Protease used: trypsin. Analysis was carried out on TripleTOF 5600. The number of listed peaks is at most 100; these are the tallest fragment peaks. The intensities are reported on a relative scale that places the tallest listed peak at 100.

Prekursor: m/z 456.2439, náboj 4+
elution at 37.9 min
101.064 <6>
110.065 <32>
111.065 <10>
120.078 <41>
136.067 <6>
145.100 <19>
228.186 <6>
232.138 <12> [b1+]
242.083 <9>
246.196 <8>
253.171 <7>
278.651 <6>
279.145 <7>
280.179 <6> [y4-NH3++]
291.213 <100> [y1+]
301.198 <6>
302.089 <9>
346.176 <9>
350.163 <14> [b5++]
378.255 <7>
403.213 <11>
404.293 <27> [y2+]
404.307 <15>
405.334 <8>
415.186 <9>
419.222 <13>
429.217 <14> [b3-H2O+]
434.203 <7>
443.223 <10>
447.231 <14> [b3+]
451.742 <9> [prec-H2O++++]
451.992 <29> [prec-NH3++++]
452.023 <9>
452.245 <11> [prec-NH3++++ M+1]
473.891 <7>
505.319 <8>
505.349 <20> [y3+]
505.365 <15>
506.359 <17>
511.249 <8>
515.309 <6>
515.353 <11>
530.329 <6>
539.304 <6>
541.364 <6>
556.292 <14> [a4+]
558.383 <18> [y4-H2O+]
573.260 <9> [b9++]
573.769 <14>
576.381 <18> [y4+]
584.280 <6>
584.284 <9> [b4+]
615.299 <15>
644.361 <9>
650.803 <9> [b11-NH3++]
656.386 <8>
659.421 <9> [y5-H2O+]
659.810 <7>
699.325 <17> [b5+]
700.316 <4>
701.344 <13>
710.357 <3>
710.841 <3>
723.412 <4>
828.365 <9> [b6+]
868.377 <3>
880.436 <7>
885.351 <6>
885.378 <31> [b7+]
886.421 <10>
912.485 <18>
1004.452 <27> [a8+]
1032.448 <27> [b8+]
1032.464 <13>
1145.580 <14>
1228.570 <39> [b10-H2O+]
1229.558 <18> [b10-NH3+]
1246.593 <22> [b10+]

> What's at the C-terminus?
Residue: lysine (K).

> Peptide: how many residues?
It contains 14 residues.

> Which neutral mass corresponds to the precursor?
Result 1820.946 Da; calc: (m/z − 1.00728) × 4.

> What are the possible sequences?
[+144.1021]-SNTHDEGFLTATLK[+144.1021], very high, 99%

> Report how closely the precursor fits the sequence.
Calculation gives m/z 456.2451, hence an error of -2.6 ppm.